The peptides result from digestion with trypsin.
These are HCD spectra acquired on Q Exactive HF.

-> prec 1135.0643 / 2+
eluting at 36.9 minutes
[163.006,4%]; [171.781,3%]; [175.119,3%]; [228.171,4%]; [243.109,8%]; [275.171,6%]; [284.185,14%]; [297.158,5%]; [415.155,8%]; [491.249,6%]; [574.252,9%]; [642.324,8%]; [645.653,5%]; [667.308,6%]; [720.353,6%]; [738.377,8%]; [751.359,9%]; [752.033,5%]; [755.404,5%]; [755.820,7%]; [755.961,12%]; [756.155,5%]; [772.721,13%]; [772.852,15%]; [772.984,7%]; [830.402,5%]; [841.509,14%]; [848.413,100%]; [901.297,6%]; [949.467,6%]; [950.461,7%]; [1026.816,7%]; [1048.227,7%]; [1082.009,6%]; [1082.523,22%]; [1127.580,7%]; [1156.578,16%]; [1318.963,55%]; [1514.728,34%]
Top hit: VKNQGDLPAYSFTPPYTDGAK - 90%
Mods: none; Chemical formula: C103H153N25O33; Calculated mass: 2268.1063 Da; Precursor error: +3.4 ppm; Explained intensity: 50%; Bond coverage: 8 of 20; Measured neutral mass: 2268.114 Da; Order taken from the database: V1-K2, N3-D6, P8-F12, P15-Y16, T17-D18, G19-K21
Peak annotations: y_3 +GAK at 275.171, y_5 +TD at 491.249, y_7 +PY at 751.359, y_8 +P at 848.413, y_9 +T at 949.467, y_14 at 1514.728, b_2 +VK at 228.171, b_6 at 642.324, b_7 +L at 755.404, y_8-H2O at 830.402, b_7-NH3 at 738.377, b_11-NH3 at 1156.578, internal NQ at 243.109, internal NQGD at 415.155, internal PPYTD at 574.252, internal PAYSFT at 667.308